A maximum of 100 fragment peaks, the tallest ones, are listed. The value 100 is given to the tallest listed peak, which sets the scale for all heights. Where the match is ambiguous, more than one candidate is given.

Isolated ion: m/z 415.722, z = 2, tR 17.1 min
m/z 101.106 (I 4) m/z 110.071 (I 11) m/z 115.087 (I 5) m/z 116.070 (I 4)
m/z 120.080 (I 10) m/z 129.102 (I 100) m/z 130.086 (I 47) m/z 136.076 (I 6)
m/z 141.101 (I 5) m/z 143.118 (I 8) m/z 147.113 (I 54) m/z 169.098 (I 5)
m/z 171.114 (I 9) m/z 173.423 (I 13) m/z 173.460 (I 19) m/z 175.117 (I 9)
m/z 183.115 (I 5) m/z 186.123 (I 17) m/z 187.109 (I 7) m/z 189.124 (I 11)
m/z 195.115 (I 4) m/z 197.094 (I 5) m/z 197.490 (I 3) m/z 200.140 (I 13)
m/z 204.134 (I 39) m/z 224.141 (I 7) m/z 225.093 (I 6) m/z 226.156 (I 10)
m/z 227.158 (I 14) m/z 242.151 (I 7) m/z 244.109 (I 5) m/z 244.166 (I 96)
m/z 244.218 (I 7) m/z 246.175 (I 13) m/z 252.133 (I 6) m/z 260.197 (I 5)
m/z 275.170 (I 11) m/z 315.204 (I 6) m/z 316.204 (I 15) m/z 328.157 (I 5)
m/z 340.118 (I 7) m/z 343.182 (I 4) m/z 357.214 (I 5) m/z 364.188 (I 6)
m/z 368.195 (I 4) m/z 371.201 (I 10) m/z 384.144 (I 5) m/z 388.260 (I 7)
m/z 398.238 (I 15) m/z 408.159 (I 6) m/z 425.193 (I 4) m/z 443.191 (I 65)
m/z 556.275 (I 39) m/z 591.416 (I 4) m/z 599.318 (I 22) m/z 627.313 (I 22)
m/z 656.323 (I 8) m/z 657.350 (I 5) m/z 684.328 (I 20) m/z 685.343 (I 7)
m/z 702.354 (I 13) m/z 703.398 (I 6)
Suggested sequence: [Acetyl]-REDLAGK
Assignment confidence: 0.80
Measured neutral mass: 829.429 Da
Peak annotations: imm K = 101.106, y1-H2O = 129.102, y1-NH3 = 130.086, y1 = 147.113, y2-H2O = 186.123, y2-NH3 = 187.109, y2 = 204.134, int. LAG = 242.151, y3 = 275.170, b2 = 328.157, y4 = 388.260, b3 = 443.191, b4 = 556.275, a5 = 599.318, b5 = 627.313, b6 = 684.328

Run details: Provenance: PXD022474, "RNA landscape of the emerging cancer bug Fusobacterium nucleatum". Organism of origin: Fusobacterium nucleatum subsp. nucleatum ATCC 23726. Conditions of this sample: strain: ATCC 23726. The protease here was trypsin. Peptides were fragmented with HCD and the spectra were recorded on Orbitrap Fusion.